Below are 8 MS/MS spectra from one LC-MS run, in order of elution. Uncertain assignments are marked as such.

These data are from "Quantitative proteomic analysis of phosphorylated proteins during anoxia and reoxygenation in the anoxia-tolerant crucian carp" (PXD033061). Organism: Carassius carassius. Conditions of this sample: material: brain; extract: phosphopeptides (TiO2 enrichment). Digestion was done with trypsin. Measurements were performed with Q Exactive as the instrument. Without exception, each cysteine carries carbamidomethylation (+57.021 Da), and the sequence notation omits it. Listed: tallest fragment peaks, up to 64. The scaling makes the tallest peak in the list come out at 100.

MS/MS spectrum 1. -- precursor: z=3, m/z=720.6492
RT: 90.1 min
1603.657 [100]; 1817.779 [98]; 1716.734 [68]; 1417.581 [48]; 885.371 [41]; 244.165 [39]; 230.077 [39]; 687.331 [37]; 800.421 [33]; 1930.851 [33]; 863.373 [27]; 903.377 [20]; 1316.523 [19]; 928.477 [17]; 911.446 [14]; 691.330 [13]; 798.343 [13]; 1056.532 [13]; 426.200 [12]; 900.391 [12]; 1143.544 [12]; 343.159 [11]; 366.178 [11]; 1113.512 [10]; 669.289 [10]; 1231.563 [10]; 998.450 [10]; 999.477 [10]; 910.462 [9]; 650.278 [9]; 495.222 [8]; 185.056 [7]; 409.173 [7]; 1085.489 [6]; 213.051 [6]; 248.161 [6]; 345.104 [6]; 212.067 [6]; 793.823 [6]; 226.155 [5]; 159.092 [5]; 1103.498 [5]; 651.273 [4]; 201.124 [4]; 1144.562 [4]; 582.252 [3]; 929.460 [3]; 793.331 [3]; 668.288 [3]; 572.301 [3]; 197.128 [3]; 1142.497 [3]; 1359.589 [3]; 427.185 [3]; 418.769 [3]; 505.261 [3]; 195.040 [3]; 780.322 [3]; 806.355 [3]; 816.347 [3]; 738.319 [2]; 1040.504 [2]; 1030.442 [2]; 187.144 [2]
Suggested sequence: DNLTLWTSDTQGDGEEQTK with a sodium ion in place of a proton (+21.982 Da) (unlocalised)
Certainty: highly likely
From protein: 14-3-3 protein epsilon (LOC113051723, A0A6P6KGR2)
Peak labels:
1603.657 [100] y14; 1817.779 [98] y16; 1716.734 [68] y15; 1417.581 [48] y13; 885.371 [41] y8; 244.165 [39] ?; 230.077 [39] b2; 687.331 [37] ?; 800.421 [33] ?; 1930.851 [33] y17; 863.373 [27] ?; 903.377 [20] ?; 1316.523 [19] y12; 928.477 [17] ?; 911.446 [14] ?; 691.330 [13] y6; 798.343 [13] ?; 1056.532 [13] ?; 426.200 [12] b4-18; 900.391 [12] y16-18(2+); 1143.544 [12] ?; 343.159 [11] b3; 366.178 [11] ?; 1113.512 [10] ?; 669.289 [10] ?; 1231.563 [10] ?; 998.450 [10] ?; 999.477 [10] ?; 910.462 [9] ?; 650.278 [9] ?; 495.222 [8] ?; 185.056 [7] ?; 409.173 [7] ?; 1085.489 [6] ?; 213.051 [6] b2-17; 248.161 [6] y2; 345.104 [6] ?; 212.067 [6] b2-18; 793.823 [6] y14-17(2+); 226.155 [5] ?; 159.092 [5] W immonium; 1103.498 [5] ?; 651.273 [4] ?; 201.124 [4] ?; 1144.562 [4] ?; 582.252 [3] ?; 929.460 [3] ?; 793.331 [3] y14-18(2+); 668.288 [3] ?; 572.301 [3] ?; 197.128 [3] ?; 1142.497 [3] ?; 1359.589 [3] ?; 427.185 [3] b4-17; 418.769 [3] ?; 505.261 [3] y4; 195.040 [3] ?; 780.322 [3] ?; 806.355 [3] ?; 816.347 [3] ?; 738.319 [2] ?; 1040.504 [2] ?; 1030.442 [2] ?; 187.144 [2] ?

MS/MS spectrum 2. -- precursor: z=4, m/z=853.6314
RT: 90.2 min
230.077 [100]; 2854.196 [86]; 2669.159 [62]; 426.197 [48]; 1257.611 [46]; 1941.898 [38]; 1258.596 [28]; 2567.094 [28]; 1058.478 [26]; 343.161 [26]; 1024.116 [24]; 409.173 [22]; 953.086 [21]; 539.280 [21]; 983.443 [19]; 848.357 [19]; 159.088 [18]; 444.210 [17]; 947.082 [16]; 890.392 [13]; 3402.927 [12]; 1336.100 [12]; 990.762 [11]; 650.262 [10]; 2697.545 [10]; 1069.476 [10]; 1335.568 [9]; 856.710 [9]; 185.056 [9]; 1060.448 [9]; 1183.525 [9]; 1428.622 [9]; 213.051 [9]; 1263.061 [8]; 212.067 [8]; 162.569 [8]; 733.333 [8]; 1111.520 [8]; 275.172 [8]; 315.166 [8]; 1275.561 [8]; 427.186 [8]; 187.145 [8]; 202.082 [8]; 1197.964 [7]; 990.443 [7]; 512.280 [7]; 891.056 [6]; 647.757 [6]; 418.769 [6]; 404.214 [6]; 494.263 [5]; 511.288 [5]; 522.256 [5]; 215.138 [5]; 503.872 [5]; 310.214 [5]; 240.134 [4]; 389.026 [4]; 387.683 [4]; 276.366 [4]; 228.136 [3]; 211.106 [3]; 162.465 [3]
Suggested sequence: DNLTLWTSDTQGDGEEQNKPALQDAEEEKQ plus a sodium ion in place of a proton (+21.982 Da), site not determined
Certainty: about even
Peak labels:
230.077 [100] b2; 2854.196 [86] ?; 2669.159 [62] y24; 426.197 [48] b4-18; 1257.611 [46] y11; 1941.898 [38] ?; 1258.596 [28] ?; 2567.094 [28] ?; 1058.478 [26] ?; 343.161 [26] b3; 1024.116 [24] ?; 409.173 [22] ?; 953.086 [21] ?; 539.280 [21] b5-18; 983.443 [19] ?; 848.357 [19] y7; 159.088 [18] ?; 444.210 [17] b4; 947.082 [16] ?; 890.392 [13] y24(3+); 3402.927 [12] ?; 1336.100 [12] ?; 990.762 [11] ?; 650.262 [10] ?; 2697.545 [10] ?; 1069.476 [10] ?; 1335.568 [9] ?; 856.710 [9] y23(3+); 185.056 [9] ?; 1060.448 [9] y19-17(2+); 1183.525 [9] y21(2+); 1428.622 [9] ?; 213.051 [9] b2-17; 1263.061 [8] ?; 212.067 [8] b2-18; 162.569 [8] ?; 733.333 [8] y6; 1111.520 [8] ?; 275.172 [8] y2; 315.166 [8] a3; 1275.561 [8] b11; 427.186 [8] b4-17; 187.145 [8] int(LT-28); 202.082 [8] a2; 1197.964 [7] ?; 990.443 [7] ?; 512.280 [7] ?; 891.056 [6] ?; 647.757 [6] ?; 418.769 [6] ?; 404.214 [6] y3; 494.263 [5] ?; 511.288 [5] ?; 522.256 [5] ?; 215.138 [5] int(LT); 503.872 [5] ?; 310.214 [5] ?; 240.134 [4] ?; 389.026 [4] ?; 387.683 [4] ?; 276.366 [4] ?; 228.136 [3] int(NL); 211.106 [3] ?; 162.465 [3] ?

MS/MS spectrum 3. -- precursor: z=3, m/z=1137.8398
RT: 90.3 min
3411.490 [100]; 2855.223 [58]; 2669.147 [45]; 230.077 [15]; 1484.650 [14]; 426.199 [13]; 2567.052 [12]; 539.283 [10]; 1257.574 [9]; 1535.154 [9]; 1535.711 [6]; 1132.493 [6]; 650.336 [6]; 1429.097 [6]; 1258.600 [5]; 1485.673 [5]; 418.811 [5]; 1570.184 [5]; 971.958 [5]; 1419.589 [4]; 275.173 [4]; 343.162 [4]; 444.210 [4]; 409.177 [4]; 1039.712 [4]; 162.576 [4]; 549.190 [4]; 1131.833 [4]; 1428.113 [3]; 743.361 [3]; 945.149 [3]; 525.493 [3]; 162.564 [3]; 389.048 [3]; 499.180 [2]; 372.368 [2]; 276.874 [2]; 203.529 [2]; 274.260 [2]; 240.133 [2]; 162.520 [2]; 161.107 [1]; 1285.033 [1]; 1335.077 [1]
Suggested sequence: DNLTLWTSDTQGDGEEQNKPALQDAEEEKQ, carrying a sodium ion in place of a proton (+21.982 Da) at an undetermined site
Certainty: about even
Peak labels:
3411.490 [100] p; 2855.223 [58] y25; 2669.147 [45] y24; 230.077 [15] b2; 1484.650 [14] y26(2+); 426.199 [13] b4-18; 2567.052 [12] ?; 539.283 [10] b5-18; 1257.574 [9] ?; 1535.154 [9] ?; 1535.711 [6] ?; 1132.493 [6] ?; 650.336 [6] ?; 1429.097 [6] ?; 1258.600 [5] ?; 1485.673 [5] ?; 418.811 [5] ?; 1570.184 [5] ?; 971.958 [5] y17(2+); 1419.589 [4] y25-17(2+); 275.173 [4] y2; 343.162 [4] b3; 444.210 [4] b4; 409.177 [4] ?; 1039.712 [4] ?; 162.576 [4] ?; 549.190 [4] ?; 1131.833 [4] p-18(3+); 1428.113 [3] y25(2+); 743.361 [3] ?; 945.149 [3] ?; 525.493 [3] ?; 162.564 [3] ?; 389.048 [3] ?; 499.180 [2] ?; 372.368 [2] ?; 276.874 [2] ?; 203.529 [2] ?; 274.260 [2] ?; 240.133 [2] ?; 162.520 [2] ?; 161.107 [1] ?; 1285.033 [1] ?; 1335.077 [1] y24(2+)

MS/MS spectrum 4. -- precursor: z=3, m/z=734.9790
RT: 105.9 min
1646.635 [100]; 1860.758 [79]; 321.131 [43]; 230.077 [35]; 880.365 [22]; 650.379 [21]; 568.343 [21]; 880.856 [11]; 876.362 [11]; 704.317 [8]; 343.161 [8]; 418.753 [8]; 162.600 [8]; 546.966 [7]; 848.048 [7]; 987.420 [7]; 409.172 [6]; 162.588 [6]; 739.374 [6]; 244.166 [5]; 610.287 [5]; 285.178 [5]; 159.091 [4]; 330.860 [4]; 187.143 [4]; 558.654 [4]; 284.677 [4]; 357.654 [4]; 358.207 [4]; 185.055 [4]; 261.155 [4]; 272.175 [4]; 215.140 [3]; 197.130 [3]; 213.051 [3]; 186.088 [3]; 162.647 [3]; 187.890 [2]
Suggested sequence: DNLTLWTSDMQGDGEEQNK and a sodium ion in place of a proton (+21.982 Da), position not fixed by the fragments
Certainty: about even
Peak labels:
1646.635 [100] y14; 1860.758 [79] y16; 321.131 [43] ?; 230.077 [35] b2; 880.365 [22] y15(2+); 650.379 [21] ?; 568.343 [21] ?; 880.856 [11] ?; 876.362 [11] y8; 704.317 [8] y6; 343.161 [8] b3; 418.753 [8] ?; 162.600 [8] ?; 546.966 [7] ?; 848.048 [7] ?; 987.420 [7] y17(2+); 409.172 [6] ?; 162.588 [6] ?; 739.374 [6] ?; 244.166 [5] ?; 610.287 [5] ?; 285.178 [5] ?; 159.091 [4] W immonium; 330.860 [4] ?; 187.143 [4] int(LT-28); 558.654 [4] ?; 284.677 [4] ?; 357.654 [4] ?; 358.207 [4] ?; 185.055 [4] ?; 261.155 [4] y2; 272.175 [4] ?; 215.140 [3] int(LT); 197.130 [3] int(LT-18); 213.051 [3] b2-17; 186.088 [3] int(QG); 162.647 [3] ?; 187.890 [2] ?

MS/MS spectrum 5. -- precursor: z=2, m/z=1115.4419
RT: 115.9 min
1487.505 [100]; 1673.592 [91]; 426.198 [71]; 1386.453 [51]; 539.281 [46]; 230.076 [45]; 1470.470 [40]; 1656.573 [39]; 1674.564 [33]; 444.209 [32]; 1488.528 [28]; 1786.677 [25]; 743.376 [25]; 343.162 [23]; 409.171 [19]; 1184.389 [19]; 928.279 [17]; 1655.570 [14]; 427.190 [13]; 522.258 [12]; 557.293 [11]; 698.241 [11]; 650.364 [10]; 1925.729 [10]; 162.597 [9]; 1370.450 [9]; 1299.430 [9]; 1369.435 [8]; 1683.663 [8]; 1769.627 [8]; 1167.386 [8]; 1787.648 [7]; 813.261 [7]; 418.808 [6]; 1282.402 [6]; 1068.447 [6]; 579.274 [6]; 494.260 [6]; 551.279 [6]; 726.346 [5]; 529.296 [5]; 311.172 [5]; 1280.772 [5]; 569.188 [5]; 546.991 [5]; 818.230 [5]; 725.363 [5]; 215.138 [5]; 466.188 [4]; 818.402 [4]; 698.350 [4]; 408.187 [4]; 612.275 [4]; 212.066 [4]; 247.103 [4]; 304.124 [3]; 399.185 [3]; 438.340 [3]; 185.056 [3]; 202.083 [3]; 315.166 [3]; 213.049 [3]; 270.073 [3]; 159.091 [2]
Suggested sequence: DNLTLWTSDQQDDEGGEGNN + a sodium ion in place of a proton (+21.982 Da) (site open)
Certainty: highly likely
Peak labels:
1487.505 [100] y14; 1673.592 [91] y15; 426.198 [71] b4-18; 1386.453 [51] y13; 539.281 [46] b5-18; 230.076 [45] b2; 1470.470 [40] y14-17; 1656.573 [39] y15-17; 1674.564 [33] ?; 444.209 [32] b4; 1488.528 [28] ?; 1786.677 [25] y16; 743.376 [25] b6; 343.162 [23] b3; 409.171 [19] ?; 1184.389 [19] y11; 928.279 [17] y9; 1655.570 [14] y15-18; 427.190 [13] b4-17; 522.258 [12] ?; 557.293 [11] b5; 698.241 [11] y7; 650.364 [10] ?; 1925.729 [10] ?; 162.597 [9] ?; 1370.450 [9] y13-17 M+1; 1299.430 [9] y12; 1369.435 [8] y13-17; 1683.663 [8] ?; 1769.627 [8] y16-17; 1167.386 [8] y11-17; 1787.648 [7] ?; 813.261 [7] y8; 418.808 [6] ?; 1282.402 [6] y12-17; 1068.447 [6] ?; 579.274 [6] ?; 494.260 [6] ?; 551.279 [6] ?; 726.346 [5] b6-17; 529.296 [5] a5; 311.172 [5] ?; 1280.772 [5] ?; 569.188 [5] y6; 546.991 [5] ?; 818.230 [5] ?; 725.363 [5] b6-18; 215.138 [5] int(LT); 466.188 [4] ?; 818.402 [4] ?; 698.350 [4] ?; 408.187 [4] ?; 612.275 [4] ?; 212.066 [4] b2-18; 247.103 [4] y2; 304.124 [3] y3; 399.185 [3] ?; 438.340 [3] ?; 185.056 [3] ?; 202.083 [3] a2; 315.166 [3] a3; 213.049 [3] b2-17; 270.073 [3] ?; 159.091 [2] W immonium

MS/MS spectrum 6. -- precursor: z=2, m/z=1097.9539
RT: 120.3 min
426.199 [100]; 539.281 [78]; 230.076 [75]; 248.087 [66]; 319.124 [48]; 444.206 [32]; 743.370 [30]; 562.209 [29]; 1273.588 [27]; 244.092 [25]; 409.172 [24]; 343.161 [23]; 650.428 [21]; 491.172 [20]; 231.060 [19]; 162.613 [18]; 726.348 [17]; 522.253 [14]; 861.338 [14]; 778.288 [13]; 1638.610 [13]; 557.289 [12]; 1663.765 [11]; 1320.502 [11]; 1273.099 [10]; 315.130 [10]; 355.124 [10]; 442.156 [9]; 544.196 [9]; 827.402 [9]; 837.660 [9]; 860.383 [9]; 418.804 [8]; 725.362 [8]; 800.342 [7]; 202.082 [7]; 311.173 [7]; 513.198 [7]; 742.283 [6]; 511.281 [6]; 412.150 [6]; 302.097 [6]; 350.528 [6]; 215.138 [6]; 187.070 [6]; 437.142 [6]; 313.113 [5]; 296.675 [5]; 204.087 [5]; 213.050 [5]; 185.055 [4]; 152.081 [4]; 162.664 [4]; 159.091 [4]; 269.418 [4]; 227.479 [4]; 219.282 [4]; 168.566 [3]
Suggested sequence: DNLTLWTSDQQDSEAGDANN[Deamidated]
Certainty: more likely than not
Could also be: DNLTLWTSDQQDSEAGDAN[Deamidated]N (less likely)
These differ only in where the modification sits.
Peak labels (top candidate):
426.199 [100] b4-18; 539.281 [78] b5-18; 230.076 [75] b2; 248.087 [66] y2; 319.124 [48] y3; 444.206 [32] b4; 743.370 [30] b6; 562.209 [29] y6; 1273.588 [27] ?; 244.092 [25] int(DQ); 409.172 [24] ?; 343.161 [23] b3; 650.428 [21] ?; 491.172 [20] y5; 231.060 [19] y2-17; 162.613 [18] ?; 726.348 [17] b6-17; 522.253 [14] ?; 861.338 [14] ?; 778.288 [13] y8; 1638.610 [13] y15; 557.289 [12] b5; 1663.765 [11] ?; 1320.502 [11] ?; 1273.099 [10] ?; 315.130 [10] int(AGDA); 355.124 [10] ?; 442.156 [9] ?; 544.196 [9] y6-18; 827.402 [9] ?; 837.660 [9] ?; 860.383 [9] ?; 418.804 [8] ?; 725.362 [8] b6-18; 800.342 [7] ?; 202.082 [7] a2; 311.173 [7] ?; 513.198 [7] ?; 742.283 [6] ?; 511.281 [6] ?; 412.150 [6] ?; 302.097 [6] y3-17; 350.528 [6] ?; 215.138 [6] int(LT); 187.070 [6] int(DA); 437.142 [6] ?; 313.113 [5] ?; 296.675 [5] ?; 204.087 [5] ?; 213.050 [5] b2-17; 185.055 [4] ?; 152.081 [4] ?; 162.664 [4] ?; 159.091 [4] W immonium; 269.418 [4] ?; 227.479 [4] ?; 219.282 [4] ?; 168.566 [3] ?

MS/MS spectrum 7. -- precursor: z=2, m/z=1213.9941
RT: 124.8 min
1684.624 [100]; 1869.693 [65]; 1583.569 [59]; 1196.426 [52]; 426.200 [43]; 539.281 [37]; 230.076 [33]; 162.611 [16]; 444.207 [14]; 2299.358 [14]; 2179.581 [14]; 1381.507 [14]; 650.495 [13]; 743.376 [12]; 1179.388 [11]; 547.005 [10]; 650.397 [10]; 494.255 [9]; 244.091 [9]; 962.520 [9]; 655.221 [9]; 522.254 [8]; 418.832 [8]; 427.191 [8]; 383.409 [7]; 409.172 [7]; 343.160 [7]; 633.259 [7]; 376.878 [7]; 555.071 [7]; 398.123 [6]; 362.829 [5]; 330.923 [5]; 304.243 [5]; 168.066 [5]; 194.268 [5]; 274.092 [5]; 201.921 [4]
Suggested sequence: DNLTLWTSDNAPDEAEAGEGGEN with a sodium ion in place of a proton (+21.982 Da) (unlocalised)
Certainty: about even
Peak labels:
1684.624 [100] y17; 1869.693 [65] ?; 1583.569 [59] y16; 1196.426 [52] y12; 426.200 [43] b4-18; 539.281 [37] b5-18; 230.076 [33] b2; 162.611 [16] ?; 444.207 [14] b4; 2299.358 [14] ?; 2179.581 [14] ?; 1381.507 [14] y14; 650.495 [13] ?; 743.376 [12] b6; 1179.388 [11] y12-17; 547.005 [10] ?; 650.397 [10] ?; 494.255 [9] ?; 244.091 [9] int(GEG); 962.520 [9] ?; 655.221 [9] y7; 522.254 [8] ?; 418.832 [8] ?; 427.191 [8] ?; 383.409 [7] ?; 409.172 [7] ?; 343.160 [7] b3; 633.259 [7] ?; 376.878 [7] ?; 555.071 [7] ?; 398.123 [6] y4; 362.829 [5] ?; 330.923 [5] ?; 304.243 [5] ?; 168.066 [5] ?; 194.268 [5] ?; 274.092 [5] ?; 201.921 [4] ?

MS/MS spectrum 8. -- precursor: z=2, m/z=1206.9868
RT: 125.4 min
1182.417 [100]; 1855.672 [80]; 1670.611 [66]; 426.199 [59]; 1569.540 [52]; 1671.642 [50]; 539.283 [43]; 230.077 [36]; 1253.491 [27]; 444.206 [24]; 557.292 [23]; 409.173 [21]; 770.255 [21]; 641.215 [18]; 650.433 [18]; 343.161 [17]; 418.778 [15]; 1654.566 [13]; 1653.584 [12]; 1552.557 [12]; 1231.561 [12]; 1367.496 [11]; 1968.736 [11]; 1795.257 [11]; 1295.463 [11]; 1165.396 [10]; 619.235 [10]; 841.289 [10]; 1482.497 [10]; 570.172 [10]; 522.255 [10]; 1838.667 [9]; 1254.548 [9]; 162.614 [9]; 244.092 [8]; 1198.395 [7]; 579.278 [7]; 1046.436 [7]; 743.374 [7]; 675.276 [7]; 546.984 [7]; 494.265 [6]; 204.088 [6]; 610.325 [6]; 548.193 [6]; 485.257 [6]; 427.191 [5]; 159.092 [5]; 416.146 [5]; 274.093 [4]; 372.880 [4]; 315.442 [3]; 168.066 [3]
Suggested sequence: DNLTLWTSDNAPDEAEAGDGGEN and a sodium ion in place of a proton (+21.982 Da), position not fixed by the fragments
Certainty: highly likely
From protein: 14-3-3 protein zeta-like (LOC113117373, A0A6P6R7I9)
Peak labels:
1182.417 [100] y12; 1855.672 [80] ?; 1670.611 [66] y17; 426.199 [59] b4-18; 1569.540 [52] y16; 1671.642 [50] ?; 539.283 [43] b5-18; 230.077 [36] b2; 1253.491 [27] ?; 444.206 [24] b4; 557.292 [23] b5; 409.173 [21] ?; 770.255 [21] y8; 641.215 [18] y7; 650.433 [18] ?; 343.161 [17] b3; 418.778 [15] ?; 1654.566 [13] ?; 1653.584 [12] y17-17; 1552.557 [12] ?; 1231.561 [12] b11; 1367.496 [11] y14; 1968.736 [11] ?; 1795.257 [11] ?; 1295.463 [11] ?; 1165.396 [10] y12-17; 619.235 [10] ?; 841.289 [10] y9; 1482.497 [10] ?; 570.172 [10] y6; 522.255 [10] ?; 1838.667 [9] y18-18; 1254.548 [9] ?; 162.614 [9] ?; 244.092 [8] y2-18; 1198.395 [7] ?; 579.278 [7] ?; 1046.436 [7] ?; 743.374 [7] b6; 675.276 [7] ?; 546.984 [7] ?; 494.265 [6] ?; 204.088 [6] ?; 610.325 [6] ?; 548.193 [6] ?; 485.257 [6] ?; 427.191 [5] ?; 159.092 [5] W immonium; 416.146 [5] ?; 274.093 [4] ?; 372.880 [4] ?; 315.442 [3] ?; 168.066 [3] ?